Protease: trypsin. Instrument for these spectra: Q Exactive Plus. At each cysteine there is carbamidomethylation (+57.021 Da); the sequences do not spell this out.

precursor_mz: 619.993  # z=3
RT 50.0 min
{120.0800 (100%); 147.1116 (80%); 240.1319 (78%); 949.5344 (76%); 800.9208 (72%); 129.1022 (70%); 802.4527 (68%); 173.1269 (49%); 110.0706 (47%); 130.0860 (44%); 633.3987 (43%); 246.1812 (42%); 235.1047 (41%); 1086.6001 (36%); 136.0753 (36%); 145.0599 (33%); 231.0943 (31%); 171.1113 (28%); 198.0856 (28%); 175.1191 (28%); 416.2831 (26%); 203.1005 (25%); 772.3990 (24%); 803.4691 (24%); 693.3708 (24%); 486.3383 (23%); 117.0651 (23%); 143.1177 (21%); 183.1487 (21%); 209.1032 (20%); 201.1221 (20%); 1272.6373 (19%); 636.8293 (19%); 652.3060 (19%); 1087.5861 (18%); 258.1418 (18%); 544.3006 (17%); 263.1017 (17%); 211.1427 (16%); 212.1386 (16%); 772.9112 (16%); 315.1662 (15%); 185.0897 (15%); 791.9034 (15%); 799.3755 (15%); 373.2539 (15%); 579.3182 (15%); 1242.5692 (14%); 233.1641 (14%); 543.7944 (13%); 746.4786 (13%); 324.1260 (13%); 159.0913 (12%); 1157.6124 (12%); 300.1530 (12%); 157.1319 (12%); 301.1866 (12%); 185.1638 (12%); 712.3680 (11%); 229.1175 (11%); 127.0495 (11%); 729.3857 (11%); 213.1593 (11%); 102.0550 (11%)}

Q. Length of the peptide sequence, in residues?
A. It has 19 residues.

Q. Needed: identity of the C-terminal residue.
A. Lysine, symbol K.

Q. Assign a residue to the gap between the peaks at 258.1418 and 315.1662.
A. With a residue mass of 57.0215, glycine (G) matches the gap of 57.0244.

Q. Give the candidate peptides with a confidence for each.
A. GSLGSAIDAHFGSLEGLVK
P(correct): 0.99

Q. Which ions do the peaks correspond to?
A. {"120.08": "Imm-F", "147.11": "y1", "240.13": "b3-H2O", "949.53": "y9", "800.92": "y16++", "129.10": "y1-H2O", "802.45": "y8", "173.13": "SL-CO internal", "110.07": "Imm-H", "130.09": "y1-NH3", "246.18": "y2", "1086.60": "y10", "145.06": "b2", "171.11": "LG internal", "416.28": "y4", "772.40": "b9", "693.37": "y13++", "117.07": "a2", "143.12": "LG-CO internal", "209.10": "AH internal", "201.12": "SL internal", "1272.64": "y12", "636.83": "y12++", "258.14": "b3", "544.30": "y10++ M+1", "315.17": "b4", "791.90": "y16-H2O++", "579.32": "y11++", "543.79": "y10++", "324.13": "DAH internal", "1157.61": "y11", "300.15": "AID internal", "185.16": "LV-CO internal", "229.12": "ID internal", "127.05": "b2-H2O", "213.16": "LV internal", "102.06": "Imm-E"}

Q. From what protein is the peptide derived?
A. Superoxide dismutase [Mn] 1, mitochondrial (MSD1, O81235), residues 123 to 141; number of other genes with the same peptide: 3.

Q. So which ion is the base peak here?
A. The ion Imm-F gives the peak at m/z 120.0800; it corresponds to the immonium ion of phenylalanine.

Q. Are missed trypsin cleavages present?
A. Zero.